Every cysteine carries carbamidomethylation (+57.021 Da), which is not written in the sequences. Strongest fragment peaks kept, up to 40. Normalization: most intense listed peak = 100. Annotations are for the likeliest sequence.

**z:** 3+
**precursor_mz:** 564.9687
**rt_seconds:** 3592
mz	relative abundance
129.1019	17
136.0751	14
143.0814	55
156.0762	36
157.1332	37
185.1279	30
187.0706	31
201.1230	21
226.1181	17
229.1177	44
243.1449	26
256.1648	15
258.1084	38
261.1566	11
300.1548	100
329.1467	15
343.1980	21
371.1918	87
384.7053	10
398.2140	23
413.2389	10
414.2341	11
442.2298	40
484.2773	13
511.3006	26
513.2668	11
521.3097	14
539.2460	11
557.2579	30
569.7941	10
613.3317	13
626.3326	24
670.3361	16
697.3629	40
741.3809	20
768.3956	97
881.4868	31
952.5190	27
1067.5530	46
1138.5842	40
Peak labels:
y1 +H	156.08
y3 +NK	398.21
y4 +I	511.30
y5 +D	626.33
y6 +A	697.36
y7 +A	768.40
y7^2	384.71
y8 +I	881.49
y9 +A	952.52
y11 +AD	1138.58
y11^2	569.79
b2 +AA	143.08
b3 +L	256.16
b4 +D	371.19
b5 +A	442.23
b8 +LAD	741.38
a4	343.20
a5	414.23
int AL-28	157.13
int AL	185.13
int DA	187.07
int LD-28	201.12
int LD	229.12
int NK	243.14
int ADA	258.11
int ALD	300.15
int LDAL	413.24
Shortlist:
1. AALDALADAIAADINKH (high)
Modifications: none; Formula: C73H121N21O25; Monoisotopic mass: 1691.8842 Da; Explained intensity: 81%; Backbone bonds with an ion: 13 of 16; Protein: Metallo-beta-lactamase domain protein (HMP0721_1531, E6MHP6); Position in protein: 415-431; Residues the ladder does not order: A7-D8, N15-K16

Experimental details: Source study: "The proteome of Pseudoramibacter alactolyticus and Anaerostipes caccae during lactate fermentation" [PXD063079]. The study's record names Anaerostipes caccae and Pseudoramibacter alactolyticus. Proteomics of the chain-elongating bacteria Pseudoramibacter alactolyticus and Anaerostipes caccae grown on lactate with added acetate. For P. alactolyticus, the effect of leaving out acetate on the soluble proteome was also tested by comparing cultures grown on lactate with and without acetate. Sample conditions: material: cells; time: mid-exponential phase. Enzyme used for proteolysis: trypsin. Instrument: Q Exactive, HCD.